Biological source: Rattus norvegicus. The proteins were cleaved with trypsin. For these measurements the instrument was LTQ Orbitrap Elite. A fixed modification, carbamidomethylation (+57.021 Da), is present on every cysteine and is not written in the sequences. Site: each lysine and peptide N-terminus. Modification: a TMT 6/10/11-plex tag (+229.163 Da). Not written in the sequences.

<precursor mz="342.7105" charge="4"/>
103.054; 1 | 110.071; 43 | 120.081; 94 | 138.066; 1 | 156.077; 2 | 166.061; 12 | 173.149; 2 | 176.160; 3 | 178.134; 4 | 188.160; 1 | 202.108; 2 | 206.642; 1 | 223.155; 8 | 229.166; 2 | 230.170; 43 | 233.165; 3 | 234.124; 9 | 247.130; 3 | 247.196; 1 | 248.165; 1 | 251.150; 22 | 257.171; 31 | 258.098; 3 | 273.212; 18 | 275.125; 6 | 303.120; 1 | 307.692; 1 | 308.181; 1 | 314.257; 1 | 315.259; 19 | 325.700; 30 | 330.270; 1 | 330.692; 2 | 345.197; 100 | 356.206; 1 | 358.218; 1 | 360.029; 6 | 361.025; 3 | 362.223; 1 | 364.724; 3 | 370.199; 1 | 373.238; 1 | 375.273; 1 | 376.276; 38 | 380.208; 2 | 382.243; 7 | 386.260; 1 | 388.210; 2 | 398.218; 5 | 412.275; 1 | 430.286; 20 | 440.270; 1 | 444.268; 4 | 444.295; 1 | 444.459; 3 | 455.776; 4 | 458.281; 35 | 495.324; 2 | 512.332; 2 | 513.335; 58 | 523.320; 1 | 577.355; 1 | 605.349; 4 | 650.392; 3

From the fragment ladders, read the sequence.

The precursor at m/z 342.7105, charge 4+, has a neutral mass of 1366.813 Da.

We read the y series from the C-terminus, starting from water plus a proton (19.018):
y1 376.276: +357.258 = K(+229.16)
y2 513.335: +137.059 = H
y3 650.392: +137.057 = H
Step from the final y ion to the whole peptide (MH+): 717.43 = a gap that this step does not resolve

b series, N-terminal residue first, counted from a proton (1.007):
b1 345.197: +344.190 = D with the terminal +229.16
b2 458.281: +113.084 = L/I
b3 605.349: +147.068 = F

Joining the ladders at b 605.349 and y 650.392: 113.09 = L/I

This spectrum was matched to DLFLHHK, which has a computed mass of 1366.813 Da. These steps cannot tell L from I.

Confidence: 99%
Interpreted peaks: b1 (345.197), immonium F (120.081), y2 (513.335), immonium H (110.071), tag ion (230.170), y1 (376.276), b2 (458.281), y2(2+) (257.171), y3(2+) (325.700), internal LH (251.150), a2 (430.286), internal LH-CO (223.155), y4(2+) (382.243), internal HH (275.125), internal FLH (398.218), y5(2+) (455.776), b3 (605.349), internal HH-CO (247.130), y3 (650.392), y2-H2O (495.324), internal LHH (388.210), a3 (577.355), b2-H2O (440.270)